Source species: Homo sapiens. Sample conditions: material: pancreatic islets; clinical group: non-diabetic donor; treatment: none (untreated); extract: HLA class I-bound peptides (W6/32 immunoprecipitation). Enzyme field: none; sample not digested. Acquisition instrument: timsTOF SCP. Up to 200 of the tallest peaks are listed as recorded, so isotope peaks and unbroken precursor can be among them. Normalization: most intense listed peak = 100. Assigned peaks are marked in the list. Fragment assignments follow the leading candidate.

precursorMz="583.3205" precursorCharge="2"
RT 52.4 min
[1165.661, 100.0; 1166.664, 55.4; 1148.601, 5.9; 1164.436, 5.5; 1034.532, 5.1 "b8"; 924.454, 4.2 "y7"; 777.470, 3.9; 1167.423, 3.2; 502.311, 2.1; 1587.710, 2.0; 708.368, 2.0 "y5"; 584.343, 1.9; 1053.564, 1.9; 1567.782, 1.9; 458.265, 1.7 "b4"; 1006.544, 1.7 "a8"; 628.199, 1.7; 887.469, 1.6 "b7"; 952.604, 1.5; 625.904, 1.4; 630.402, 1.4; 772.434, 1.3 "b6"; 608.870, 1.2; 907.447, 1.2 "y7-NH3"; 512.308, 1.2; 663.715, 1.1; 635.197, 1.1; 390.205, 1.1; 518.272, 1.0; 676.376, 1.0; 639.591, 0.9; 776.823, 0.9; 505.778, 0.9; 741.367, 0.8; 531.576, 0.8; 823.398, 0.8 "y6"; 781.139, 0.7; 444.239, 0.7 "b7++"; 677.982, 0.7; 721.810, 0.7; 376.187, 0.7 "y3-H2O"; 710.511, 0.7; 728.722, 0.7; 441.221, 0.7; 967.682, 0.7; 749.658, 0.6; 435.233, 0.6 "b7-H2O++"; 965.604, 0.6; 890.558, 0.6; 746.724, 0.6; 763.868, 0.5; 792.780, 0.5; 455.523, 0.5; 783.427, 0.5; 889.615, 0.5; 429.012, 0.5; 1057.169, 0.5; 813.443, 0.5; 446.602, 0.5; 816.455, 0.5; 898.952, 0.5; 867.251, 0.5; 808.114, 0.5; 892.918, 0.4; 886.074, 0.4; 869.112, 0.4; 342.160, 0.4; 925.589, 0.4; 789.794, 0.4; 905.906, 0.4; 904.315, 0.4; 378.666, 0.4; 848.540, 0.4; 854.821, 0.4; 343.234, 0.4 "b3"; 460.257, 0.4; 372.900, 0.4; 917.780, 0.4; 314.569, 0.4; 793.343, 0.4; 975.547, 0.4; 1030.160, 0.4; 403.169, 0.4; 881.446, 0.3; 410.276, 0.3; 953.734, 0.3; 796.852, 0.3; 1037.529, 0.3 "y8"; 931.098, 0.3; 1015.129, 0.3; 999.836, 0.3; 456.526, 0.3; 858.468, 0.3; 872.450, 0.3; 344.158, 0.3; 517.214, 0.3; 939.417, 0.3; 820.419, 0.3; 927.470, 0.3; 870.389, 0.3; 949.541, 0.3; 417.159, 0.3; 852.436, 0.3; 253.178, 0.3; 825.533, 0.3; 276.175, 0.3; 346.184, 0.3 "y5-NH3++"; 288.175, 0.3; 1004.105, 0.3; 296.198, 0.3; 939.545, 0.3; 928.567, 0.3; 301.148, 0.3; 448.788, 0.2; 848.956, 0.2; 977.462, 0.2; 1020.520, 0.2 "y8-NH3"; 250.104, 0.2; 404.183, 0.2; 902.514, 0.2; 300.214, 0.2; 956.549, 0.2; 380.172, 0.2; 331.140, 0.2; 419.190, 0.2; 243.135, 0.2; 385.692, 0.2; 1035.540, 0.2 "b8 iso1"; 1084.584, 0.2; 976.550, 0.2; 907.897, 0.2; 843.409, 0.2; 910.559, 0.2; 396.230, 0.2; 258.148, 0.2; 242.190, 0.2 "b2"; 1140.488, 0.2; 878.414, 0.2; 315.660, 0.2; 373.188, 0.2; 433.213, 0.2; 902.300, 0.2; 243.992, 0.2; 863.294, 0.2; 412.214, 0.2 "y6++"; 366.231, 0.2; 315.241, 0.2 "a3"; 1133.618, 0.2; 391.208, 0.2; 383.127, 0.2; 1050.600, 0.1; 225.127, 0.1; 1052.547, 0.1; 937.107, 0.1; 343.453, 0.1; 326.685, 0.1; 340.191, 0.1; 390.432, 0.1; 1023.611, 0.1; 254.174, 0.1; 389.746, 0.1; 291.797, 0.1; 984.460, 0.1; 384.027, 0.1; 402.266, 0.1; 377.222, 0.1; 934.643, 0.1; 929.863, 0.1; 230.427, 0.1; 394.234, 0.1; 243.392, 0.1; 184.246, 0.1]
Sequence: KLTDWKDFL 0.90
Formula: C56H84N12O15; Backbone bonds with an ion: 7 of 8; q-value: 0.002; Measured neutral mass: 1164.626 Da; Order taken from the database: W5-K6